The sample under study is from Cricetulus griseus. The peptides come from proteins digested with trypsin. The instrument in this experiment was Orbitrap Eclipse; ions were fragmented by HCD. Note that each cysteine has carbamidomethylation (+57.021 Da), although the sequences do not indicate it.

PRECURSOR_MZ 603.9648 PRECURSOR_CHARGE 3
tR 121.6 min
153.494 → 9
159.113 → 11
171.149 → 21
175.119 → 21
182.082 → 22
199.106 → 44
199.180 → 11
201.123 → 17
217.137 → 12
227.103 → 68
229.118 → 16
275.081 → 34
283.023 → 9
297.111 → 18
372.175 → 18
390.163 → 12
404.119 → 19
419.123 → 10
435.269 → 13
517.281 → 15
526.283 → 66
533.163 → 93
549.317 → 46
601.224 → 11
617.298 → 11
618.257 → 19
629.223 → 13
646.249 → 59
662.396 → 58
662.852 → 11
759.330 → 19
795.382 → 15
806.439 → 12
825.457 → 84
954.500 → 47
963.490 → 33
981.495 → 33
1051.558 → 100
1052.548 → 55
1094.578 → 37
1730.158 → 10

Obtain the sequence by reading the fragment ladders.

The neutral mass calculated from the precursor m/z 603.9648 and charge 3+ is 1808.873 Da.

The y ladder begins at 19.018 (water plus a proton) and is read from the C-terminus:
y1 175.119: +156.101 = R
y3 435.269: +260.150 = a gap consistent with F + L/I
y4 549.317: +114.048 = N
y5 662.396: +113.079 = L/I
y6 825.457: +163.061 = Y
y7 954.500: +129.043 = E
y8 1051.558: +97.058 = P
Delta (MH+ - last y): 758.32 = a gap, left open

Here is the b series, read from the N-terminus and starting from a proton (1.007):
b2 275.081: +274.074 = a gap consistent with C(+57.02) + N
b3 404.119: +129.038 = E
b4 533.163: +129.044 = E
b5 646.249: +113.086 = L/I
b6 759.330: +113.081 = L/I

These singly charged ions give only part of the sequence: [gap 274.074]EELLPEYLN[gap 260.150]R. Leu and Ile weigh the same, so both are written L.

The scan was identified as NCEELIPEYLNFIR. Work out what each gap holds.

NC(cam) weighs 274.074, for the gap of 274.074.
FI weighs 260.152, for the gap of 260.150.
Calculated mass 1808.877 Da; observed 1808.873 Da.

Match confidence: near certain, 99%
Peak labels: y1 = 175.119, y3 = 435.269, y4 = 549.317, y5 = 662.396, y6 = 825.457, y7 = 954.500, y8 = 1051.558, y8++ = 526.283, b2 = 275.081, b3 = 404.119, b4 = 533.163, b5 = 646.249, b6 = 759.330, y8-H2O++ = 517.281, b5-NH3 = 629.223, a5 = 618.257, internal PE-CO = 199.106, internal PE = 227.103, internal EEL = 372.175, internal PEY = 390.163, internal CEE = 419.123